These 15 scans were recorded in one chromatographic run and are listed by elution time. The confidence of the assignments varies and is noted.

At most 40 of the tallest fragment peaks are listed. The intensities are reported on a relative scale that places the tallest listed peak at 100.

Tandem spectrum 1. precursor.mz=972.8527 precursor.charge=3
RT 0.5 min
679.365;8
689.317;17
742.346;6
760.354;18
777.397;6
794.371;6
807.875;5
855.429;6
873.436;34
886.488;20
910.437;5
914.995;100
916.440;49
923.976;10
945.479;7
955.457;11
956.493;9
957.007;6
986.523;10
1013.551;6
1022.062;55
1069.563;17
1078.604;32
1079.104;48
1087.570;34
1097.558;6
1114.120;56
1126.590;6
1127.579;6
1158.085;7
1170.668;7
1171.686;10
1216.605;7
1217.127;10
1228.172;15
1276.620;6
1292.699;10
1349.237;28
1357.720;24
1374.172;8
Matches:
* AM[+15.9949]LEDIAILTGGQMIAEDLGLKLENLK as its M+1 isotope [0.90]
Monoisotopic mass: 2914.5395 Da
Explained intensity: 73%
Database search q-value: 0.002
Explained peaks: 914.995: y17(2+), 1114.120: y21(2+), 1022.062: y19(2+), 1079.104: y20(2+) iso1, 873.436: b8, 1087.570: b10, 1078.604: y20(2+), 1349.237: y25(2+), 886.488: y16(2+), 760.354: b7, 689.317: b6, 1069.563: b10-H2O, 1228.172: y23(2+), 1292.699: y24(2+), 986.523: b9, 1170.668: y22(2+), 1126.590: b11-H2O, 742.346: b7-H2O, 855.429: b8-H2O, 1013.551: y19-NH3(2+), 957.007: y18-NH3(2+)

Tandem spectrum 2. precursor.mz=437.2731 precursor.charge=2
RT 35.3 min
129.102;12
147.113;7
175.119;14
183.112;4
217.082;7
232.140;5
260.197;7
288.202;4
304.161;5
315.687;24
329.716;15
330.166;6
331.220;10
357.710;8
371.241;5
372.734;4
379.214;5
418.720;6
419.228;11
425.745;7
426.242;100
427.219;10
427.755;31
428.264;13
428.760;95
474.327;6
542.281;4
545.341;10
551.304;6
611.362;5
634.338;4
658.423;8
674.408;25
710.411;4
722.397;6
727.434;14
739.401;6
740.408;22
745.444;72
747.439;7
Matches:
* KAAQ[+0.9840]TILK [0.98]
Monoisotopic mass: 872.5331 Da
Explained intensity: 42%
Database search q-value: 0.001
Explained peaks: 428.760: prec-NH3(2+), 745.444: y7, 674.408: y6, 727.434: b7, 428.264: prec-H2O(2+), 129.102: y1-H2O, 260.197: y2, 147.113: y1, 474.327: y4, 710.411: b7-NH3, 183.112: b2-NH3

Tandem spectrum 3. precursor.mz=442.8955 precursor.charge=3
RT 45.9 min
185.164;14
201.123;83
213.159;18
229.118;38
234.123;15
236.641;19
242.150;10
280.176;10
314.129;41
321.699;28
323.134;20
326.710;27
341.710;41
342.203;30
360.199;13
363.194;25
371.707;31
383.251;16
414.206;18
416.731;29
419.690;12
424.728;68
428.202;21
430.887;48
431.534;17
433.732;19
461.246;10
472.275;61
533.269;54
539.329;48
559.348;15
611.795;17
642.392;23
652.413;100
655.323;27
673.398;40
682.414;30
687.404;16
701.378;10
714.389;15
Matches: no peptide assigned

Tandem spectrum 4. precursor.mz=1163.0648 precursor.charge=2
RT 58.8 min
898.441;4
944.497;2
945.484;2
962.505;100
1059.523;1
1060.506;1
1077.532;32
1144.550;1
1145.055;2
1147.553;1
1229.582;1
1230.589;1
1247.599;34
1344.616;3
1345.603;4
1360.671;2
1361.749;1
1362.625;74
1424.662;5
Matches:
* LSSGYRVNSPADDPAGYAISQR as its M+1 isotope [0.60]
Explained peaks: 962.505: y9, 1362.625: b13, 1247.599: b12, 1077.532: y10, 1345.603: b13-NH3, 1344.616: b13-H2O, 945.484: y9-NH3, 944.497: y9-H2O, 1230.589: b12-H2O iso1, 1059.523: y10-H2O, 1060.506: y10-NH3, 1229.582: b12-H2O

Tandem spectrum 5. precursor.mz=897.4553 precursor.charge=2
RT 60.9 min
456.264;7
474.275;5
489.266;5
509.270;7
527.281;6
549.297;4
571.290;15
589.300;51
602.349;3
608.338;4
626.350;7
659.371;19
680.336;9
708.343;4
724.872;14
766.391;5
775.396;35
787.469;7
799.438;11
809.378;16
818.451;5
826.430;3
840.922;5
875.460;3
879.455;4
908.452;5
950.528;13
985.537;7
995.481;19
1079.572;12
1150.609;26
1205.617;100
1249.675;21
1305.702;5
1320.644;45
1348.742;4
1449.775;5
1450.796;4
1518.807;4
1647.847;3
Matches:
* IMTKN[+0.9840]PISVEMTTTAR [0.99]
Monoisotopic mass: 1792.9063 Da
Explained intensity: 67%
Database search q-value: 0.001
Explained peaks: 1205.617: y11, 589.300: b5, 1320.644: y12, 775.396: y14(2+), 995.481: y9, 809.378: y7, 571.290: b5-H2O, 724.872: y13(2+), 799.438: b7, 680.336: y6, 985.537: b9, 456.264: b4-H2O, 840.922: y15(2+), 908.452: y8, 474.275: b4, 766.391: y14-H2O(2+), 549.297: y5

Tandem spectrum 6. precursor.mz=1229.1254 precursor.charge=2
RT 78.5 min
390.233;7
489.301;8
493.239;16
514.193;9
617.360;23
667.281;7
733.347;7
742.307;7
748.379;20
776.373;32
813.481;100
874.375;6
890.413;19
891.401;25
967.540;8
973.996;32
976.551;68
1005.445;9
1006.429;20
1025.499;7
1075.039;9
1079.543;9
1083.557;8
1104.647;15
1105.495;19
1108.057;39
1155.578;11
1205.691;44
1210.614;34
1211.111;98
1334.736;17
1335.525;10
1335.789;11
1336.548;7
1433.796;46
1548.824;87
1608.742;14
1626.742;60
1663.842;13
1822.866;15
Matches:
* QLGPNPWDDVETKYPVGAVVSGK as its M+1 isotope [0.99]
Monoisotopic mass: 2455.2383 Da
Explained intensity: 78%
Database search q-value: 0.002
Explained peaks: 813.481: y9, 1548.824: y15, 976.551: y10, 1626.742: b14-NH3, 1433.796: y14, 1205.691: y12, 1108.057: y21(2+), 973.996: y18(2+), 776.373: b7-NH3, 891.401: b8-NH3, 617.360: y7, 1006.429: b9-NH3, 890.413: b8-H2O, 1105.495: b10-NH3, 1334.736: y13, 493.239: b5-NH3, 1104.647: y11, 1822.866: b16-NH3, 1663.842: y16, 1155.578: b22(2+), 1079.543: y20(2+), 514.193: int(PWDD), 1075.039: b20-NH3(2+), 1005.445: b9-H2O, 1083.557: b20(2+), 489.301: y5, 742.307: int(PWDDVE), 1025.499: b19-NH3(2+), 390.233: y4

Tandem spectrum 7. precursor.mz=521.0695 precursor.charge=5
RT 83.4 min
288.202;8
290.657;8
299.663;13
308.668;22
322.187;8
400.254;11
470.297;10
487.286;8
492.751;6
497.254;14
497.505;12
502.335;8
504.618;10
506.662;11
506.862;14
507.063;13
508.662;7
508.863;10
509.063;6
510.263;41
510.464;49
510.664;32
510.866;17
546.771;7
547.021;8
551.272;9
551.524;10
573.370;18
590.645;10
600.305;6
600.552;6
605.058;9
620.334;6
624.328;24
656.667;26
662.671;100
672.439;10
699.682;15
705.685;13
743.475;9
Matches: unknown

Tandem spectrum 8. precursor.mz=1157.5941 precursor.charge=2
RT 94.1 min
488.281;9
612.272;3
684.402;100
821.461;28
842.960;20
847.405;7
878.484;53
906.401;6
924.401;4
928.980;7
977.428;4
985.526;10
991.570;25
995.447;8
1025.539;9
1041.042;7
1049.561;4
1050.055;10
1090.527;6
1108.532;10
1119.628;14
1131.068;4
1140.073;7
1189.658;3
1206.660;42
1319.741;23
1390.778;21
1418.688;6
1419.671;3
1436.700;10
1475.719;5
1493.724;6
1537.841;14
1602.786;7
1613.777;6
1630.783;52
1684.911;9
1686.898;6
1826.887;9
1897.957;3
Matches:
* SQQ[+0.9840]LGDFFALSQLGHPVAELR [0.55]
* SQ[+0.9840]QLGDFFALSQLGHPVAELR [0.40]
Explained peaks, assuming the first: 684.402: y6, 878.484: y8, 1630.783: b15, 1206.660: y11, 821.461: y7, 991.570: y9, 1319.741: y12, 1390.778: y13, 842.960: y15(2+), 1537.841: y14, 1119.628: y10, 1108.532: b10, 1050.055: y19(2+), 985.526: y18(2+), 1436.700: b13, 488.281: y4, 1684.911: y15, 1826.887: b17, 995.447: b9, 1041.042: y19-H2O(2+), 928.980: y17(2+), 1602.786: a15, 1090.527: b10-H2O, 906.401: b8-H2O, 1418.688: b13-H2O, 1493.724: b14, 1475.719: b14-H2O, 924.401: b8, 977.428: b9-H2O, 1419.671: b13-NH3, 1897.957: b18

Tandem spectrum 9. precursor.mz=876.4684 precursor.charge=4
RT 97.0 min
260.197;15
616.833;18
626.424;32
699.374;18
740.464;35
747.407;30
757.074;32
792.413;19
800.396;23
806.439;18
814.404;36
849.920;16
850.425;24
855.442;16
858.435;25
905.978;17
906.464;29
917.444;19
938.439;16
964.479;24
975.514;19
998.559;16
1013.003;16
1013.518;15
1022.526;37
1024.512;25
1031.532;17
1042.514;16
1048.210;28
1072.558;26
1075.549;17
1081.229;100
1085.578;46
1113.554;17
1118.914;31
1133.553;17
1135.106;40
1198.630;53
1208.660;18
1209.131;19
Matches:
* IGTESTITNPLAPEIKGQVGYVFSEENPLGVIK as its M+2 isotope [0.90]
Monoisotopic mass: 3499.8450 Da
Explained intensity: 30%
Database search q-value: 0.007
Explained peaks: 1198.630: b12, 1085.578: y10, 1135.106: b22(2+), 740.464: y7, 626.424: y6, 917.444: b9, 975.514: b19(2+), 616.833: y11(2+), 1208.660: b23(2+), 998.559: y9, 260.197: y2

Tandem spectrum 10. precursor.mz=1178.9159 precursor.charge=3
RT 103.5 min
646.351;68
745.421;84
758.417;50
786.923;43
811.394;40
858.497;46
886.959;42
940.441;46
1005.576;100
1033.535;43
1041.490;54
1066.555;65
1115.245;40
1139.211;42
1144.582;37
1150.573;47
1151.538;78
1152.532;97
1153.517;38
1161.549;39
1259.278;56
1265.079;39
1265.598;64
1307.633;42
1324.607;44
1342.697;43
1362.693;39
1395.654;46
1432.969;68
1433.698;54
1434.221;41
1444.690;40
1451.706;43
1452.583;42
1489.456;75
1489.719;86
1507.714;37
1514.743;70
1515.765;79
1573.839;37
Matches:
* MAGYDEAILLDHEGFVAEGPGENIFIVSDGVLR as its M+1 isotope [0.90]
Monoisotopic mass: 3532.7184 Da
Explained intensity: 28%
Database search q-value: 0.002
Explained peaks: 1005.576: y9, 745.421: y7, 1151.538: b22(2+), 646.351: y6, 758.417: y14(2+), 858.497: y8, 786.923: y15(2+), 886.959: y17(2+), 1444.690: b27(2+), 1265.079: b24(2+)

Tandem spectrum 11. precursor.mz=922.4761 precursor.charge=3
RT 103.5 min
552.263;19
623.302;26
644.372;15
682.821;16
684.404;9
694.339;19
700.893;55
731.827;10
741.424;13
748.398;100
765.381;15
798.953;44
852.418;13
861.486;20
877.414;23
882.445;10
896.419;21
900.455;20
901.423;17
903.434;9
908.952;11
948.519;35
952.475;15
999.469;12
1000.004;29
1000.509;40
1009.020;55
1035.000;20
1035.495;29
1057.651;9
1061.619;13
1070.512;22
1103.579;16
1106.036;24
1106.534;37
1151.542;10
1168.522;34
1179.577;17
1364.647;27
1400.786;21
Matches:
* TQHQTNETEVPVPELLSLPDTLFR as its M+1 isotope [0.90]
Monoisotopic mass: 2763.4079 Da
Explained intensity: 64%
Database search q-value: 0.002
Explained peaks: 748.398: y6, 700.893: y12(2+), 1009.020: b18(2+), 798.953: y14(2+), 1000.509: b18-NH3(2+), 1106.534: b20-NH3(2+), 948.519: y8, 1168.522: b10, 1000.004: b18-H2O(2+), 1364.647: b12, 1106.036: b20-H2O(2+), 1400.786: y12, 861.486: y7, 900.455: b16-NH3(2+), 682.821: b12(2+), 952.475: b17(2+), 741.424: y13-H2O(2+), 852.418: b15(2+), 908.952: b16(2+)

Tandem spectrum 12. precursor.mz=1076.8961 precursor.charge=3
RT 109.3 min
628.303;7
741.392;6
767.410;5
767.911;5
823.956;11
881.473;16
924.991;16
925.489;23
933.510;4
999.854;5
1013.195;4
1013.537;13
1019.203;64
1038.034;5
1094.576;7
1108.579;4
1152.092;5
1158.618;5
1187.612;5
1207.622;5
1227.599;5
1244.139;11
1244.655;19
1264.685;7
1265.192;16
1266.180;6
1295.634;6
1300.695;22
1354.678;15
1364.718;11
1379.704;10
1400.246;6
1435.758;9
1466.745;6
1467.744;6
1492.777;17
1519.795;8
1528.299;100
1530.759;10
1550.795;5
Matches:
* ALHNIAEALLEKETLDSPQ[+0.9840]IDALIQAANAPG as its M+1 isotope [0.90]
Monoisotopic mass: 3226.6721 Da
Explained intensity: 64%
Explained peaks: 1528.299: b29(2+), 925.489: b17(2+) iso1, 1300.695: b24(2+), 1492.777: b28(2+), 881.473: b16(2+), 924.991: b17(2+), 1364.718: b25(2+), 1244.139: b23(2+), 823.956: b15(2+), 1379.704: y14, 1435.758: b27(2+), 1519.795: b29-NH3(2+), 628.303: y7, 1094.576: b20(2+), 1400.246: b26(2+), 1467.744: y15 iso1, 1466.745: y15, 741.392: y8, 1187.612: b22(2+), 767.911: b14(2+) iso1, 767.410: b14(2+), 1158.618: b11-NH3, 1038.034: b19(2+), 1152.092: b21(2+), 933.510: b9

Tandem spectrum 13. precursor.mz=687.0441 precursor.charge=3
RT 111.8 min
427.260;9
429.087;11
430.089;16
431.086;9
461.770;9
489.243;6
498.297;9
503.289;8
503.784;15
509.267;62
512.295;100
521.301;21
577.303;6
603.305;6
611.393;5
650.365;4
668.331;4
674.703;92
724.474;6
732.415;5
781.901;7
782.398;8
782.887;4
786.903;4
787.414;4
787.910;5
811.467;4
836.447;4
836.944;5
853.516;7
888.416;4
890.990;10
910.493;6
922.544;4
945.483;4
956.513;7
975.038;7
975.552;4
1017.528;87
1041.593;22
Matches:
* RLIDIIESTPETIDALMK as its M+1 isotope [0.90]
Monoisotopic mass: 2057.1078 Da
Explained intensity: 61%
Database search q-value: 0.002
Explained peaks: 512.295: b9-H2O(2+), 1017.528: y9, 509.267: y9(2+), 1041.593: b9, 521.301: b9(2+), 890.990: b16(2+), 498.297: b4, 427.260: b7(2+), 461.770: b8-H2O(2+), 956.513: b17(2+), 853.516: b7, 603.305: y11(2+), 577.303: y5, 724.474: b6, 611.393: b5, 732.415: b13-H2O(2+), 922.544: b8-H2O

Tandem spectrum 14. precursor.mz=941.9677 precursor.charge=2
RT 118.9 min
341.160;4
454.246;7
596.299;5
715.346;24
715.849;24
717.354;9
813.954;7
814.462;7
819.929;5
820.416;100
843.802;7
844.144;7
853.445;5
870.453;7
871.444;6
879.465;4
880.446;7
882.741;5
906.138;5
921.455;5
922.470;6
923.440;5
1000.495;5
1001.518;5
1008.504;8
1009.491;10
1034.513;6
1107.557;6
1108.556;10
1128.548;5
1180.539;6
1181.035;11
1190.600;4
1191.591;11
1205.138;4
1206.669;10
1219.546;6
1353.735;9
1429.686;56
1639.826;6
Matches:
* GWPLPLFEEYFDQ[+0.9840]IK [0.50]
Explained peaks: 820.416: y13(2+), 1429.686: y11, 715.849: y11(2+) iso1, 715.346: y11(2+), 454.246: b4, 1639.826: y13, 1219.546: y9, 341.160: b3

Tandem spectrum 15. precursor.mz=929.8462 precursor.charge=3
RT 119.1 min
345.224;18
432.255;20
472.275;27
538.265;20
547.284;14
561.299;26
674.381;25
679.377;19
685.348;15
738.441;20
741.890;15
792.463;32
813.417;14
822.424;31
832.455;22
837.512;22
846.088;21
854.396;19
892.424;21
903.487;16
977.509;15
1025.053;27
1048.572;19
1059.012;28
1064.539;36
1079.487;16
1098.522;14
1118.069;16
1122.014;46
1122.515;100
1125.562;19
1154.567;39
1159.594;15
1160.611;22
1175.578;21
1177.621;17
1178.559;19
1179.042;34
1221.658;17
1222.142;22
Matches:
* AVIAIGNVVSTPLVIDSSFASALESGLR as its M+1 isotope [0.90]
Monoisotopic mass: 2785.5226 Da
Explained intensity: 21%
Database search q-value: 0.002
Explained peaks: 1025.053: y20(2+), 561.299: y5, 674.381: y6, 832.455: y8, 837.512: b9, 738.441: b8, 432.255: y4, 345.224: y3, 903.487: y9

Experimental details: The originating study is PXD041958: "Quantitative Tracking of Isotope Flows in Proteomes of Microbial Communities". Enzyme used for proteolysis: trypsin. Fragmentation by CID; spectra measured on LTQ Orbitrap Velos.